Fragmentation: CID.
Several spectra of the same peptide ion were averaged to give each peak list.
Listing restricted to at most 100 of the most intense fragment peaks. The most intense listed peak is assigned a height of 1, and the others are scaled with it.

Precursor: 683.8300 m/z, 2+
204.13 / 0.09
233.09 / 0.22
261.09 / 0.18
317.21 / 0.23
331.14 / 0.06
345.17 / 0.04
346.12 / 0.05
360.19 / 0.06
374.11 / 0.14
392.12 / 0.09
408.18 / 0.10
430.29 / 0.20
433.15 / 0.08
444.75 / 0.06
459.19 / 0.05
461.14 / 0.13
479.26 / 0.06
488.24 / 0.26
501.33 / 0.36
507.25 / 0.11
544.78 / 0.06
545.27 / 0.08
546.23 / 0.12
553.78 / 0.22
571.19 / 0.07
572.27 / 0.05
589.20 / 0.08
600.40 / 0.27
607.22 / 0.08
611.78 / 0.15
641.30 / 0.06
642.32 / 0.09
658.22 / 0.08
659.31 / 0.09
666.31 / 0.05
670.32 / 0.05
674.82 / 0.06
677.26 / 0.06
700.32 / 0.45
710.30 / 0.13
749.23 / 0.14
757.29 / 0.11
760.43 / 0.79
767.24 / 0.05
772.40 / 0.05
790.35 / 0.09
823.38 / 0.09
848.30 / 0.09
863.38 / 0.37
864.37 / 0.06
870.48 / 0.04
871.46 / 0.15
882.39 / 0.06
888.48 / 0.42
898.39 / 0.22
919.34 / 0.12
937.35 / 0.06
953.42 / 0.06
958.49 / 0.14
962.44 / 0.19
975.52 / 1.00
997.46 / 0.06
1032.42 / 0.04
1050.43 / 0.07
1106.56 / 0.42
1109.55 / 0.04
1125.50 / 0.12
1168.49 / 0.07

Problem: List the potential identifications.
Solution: EMMSQC[+57.0215]VALLGK
P(correct): 99%

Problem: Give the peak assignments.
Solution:
y2: 204.13
y3: 317.21
y4: 430.29
y5: 501.33
y6: 600.40
y7: 760.43
y8: 888.48
y8^2: 444.75
y9: 975.52
y10: 1106.56
y10^2: 553.78
b2: 261.09
b3: 392.12
b5: 607.22
b6: 767.24
b8: 937.35
b9: 1050.43
y8-NH3: 871.46
y9-NH3: 958.49
y9-H2O^2: 479.26
y10-H2O^2: 544.78
y10-NH3^2: 545.27
b3-H2O: 374.11
b4-H2O: 461.14
b5-H2O: 589.20
b6-H2O: 749.23
b7-H2O: 848.30
b8-H2O: 919.34
b9-H2O: 1032.42
a2: 233.09
prec-H2O^2: 674.82
internal-C[+57.0215]VA: 331.14
internal-QC[+57.0215]VA: 459.19

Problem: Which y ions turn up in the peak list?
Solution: y2, y3, y4, y5, y6, y7, y8, y9 and y10.

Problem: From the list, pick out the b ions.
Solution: b2, b3, b5, b6, b8 and b9.

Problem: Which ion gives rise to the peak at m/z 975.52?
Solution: It is y9 at m/z 975.52: the last 9 residues (SQCVALLGK), charge 1+.